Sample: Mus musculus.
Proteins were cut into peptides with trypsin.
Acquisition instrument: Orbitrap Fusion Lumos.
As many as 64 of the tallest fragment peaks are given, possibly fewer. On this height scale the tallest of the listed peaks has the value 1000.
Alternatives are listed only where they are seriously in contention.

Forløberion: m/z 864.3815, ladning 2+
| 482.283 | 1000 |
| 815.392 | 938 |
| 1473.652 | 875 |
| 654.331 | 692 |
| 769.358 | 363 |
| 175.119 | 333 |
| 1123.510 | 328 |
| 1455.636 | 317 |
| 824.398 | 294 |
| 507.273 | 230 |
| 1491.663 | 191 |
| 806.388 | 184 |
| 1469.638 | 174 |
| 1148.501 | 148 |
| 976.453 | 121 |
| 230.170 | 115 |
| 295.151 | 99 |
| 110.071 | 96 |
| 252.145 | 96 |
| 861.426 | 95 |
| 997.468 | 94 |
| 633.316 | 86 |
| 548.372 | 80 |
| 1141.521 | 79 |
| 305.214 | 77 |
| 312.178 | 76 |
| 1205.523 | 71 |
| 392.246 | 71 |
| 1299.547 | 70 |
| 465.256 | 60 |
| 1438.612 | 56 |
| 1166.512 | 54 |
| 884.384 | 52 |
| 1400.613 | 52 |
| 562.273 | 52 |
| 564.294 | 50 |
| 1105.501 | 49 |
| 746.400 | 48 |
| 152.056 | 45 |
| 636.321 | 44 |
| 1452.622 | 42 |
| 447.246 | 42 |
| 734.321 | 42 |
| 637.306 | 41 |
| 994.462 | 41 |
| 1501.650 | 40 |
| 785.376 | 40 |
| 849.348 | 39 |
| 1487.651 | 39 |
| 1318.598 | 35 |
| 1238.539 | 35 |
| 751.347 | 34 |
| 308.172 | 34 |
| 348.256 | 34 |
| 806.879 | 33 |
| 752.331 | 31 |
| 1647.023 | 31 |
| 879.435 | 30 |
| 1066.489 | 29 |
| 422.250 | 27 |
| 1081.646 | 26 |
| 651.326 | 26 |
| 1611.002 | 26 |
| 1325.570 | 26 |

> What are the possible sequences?
[+304.2071]-SDGS[+79.9663]LDDGDGIHR (very high, 99%)

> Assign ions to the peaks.
110.07  imm H
175.12  y(1)
295.15  y(2)-NH3
305.21  cleaved tag
308.17  int. GIH
312.18  y(2)
392.25  b(1)
465.26  y(4)-NH3
482.28  y(4)
507.27  b(2)
564.29  b(3)
633.32  b(4)-H3PO4
636.32  y(6)-H2O
637.31  y(6)-NH3
654.33  y(6)
746.40  b(5)-H3PO4
751.35  y(7)-H2O
752.33  y(7)-NH3
769.36  y(7)
815.39  prec-H3PO4++
861.43  b(6)-H3PO4
884.38  y(8)
976.45  b(7)-H3PO4
997.47  y(9)
1066.49  y(10)-H3PO4
1123.51  y(11)-H3PO4
1148.50  b(9)-H3PO4
1205.52  b(10)-H3PO4
1238.54  y(12)-H3PO4
1318.60  b(11)-H3PO4

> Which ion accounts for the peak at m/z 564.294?
Peak m/z 564.294 -> b(3): the first 3 residues (SDG), charge 1+.

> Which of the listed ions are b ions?
b1, b2 and b3.

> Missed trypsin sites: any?
Zero missed sites.

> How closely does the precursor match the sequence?
We calculate m/z 864.3815, so the error is 0.0 ppm.